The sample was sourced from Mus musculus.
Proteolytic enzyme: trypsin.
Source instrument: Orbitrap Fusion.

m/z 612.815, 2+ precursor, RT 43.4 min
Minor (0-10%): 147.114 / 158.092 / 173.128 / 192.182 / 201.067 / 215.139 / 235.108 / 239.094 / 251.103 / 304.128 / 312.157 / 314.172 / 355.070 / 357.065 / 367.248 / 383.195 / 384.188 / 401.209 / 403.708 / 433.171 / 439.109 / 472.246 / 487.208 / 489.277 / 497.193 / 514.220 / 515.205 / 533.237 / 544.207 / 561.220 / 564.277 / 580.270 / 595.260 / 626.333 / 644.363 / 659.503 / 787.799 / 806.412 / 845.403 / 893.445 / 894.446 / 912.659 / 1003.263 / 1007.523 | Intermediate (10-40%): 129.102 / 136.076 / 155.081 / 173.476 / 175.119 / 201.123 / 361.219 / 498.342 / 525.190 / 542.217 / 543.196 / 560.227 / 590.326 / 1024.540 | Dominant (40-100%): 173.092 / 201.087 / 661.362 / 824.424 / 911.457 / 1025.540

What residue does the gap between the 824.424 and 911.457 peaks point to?
The two peaks differ by 87.033; this matches serine (S), residue mass 87.032.

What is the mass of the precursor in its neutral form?
1223.615 Da; that is (m/z − 1.00728) times 2.

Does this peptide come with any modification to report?
No modification to report.

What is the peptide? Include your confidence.
1. AELSYATQSVR (confidence 99%)

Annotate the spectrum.
136.076: immonium Y
158.092: y1-17
173.092: a2
173.128: int. LS-28
175.119: y1
201.087: b2
201.123: int. LS
235.108: int. YA
251.103: int. SY
314.172: b3
361.219: y3
383.195: b4-18
403.708: y7-18^2+
472.246: y4-17
489.277: y4
590.326: y5
661.362: y6
806.412: y7-18
824.424: y7
893.445: y8-18
911.457: y8
1007.523: y9-17
1024.540: y9

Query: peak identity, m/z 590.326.
You are looking at y5 at m/z 590.326, which corresponds to the last 5 residues (TQSVR), charge 1+.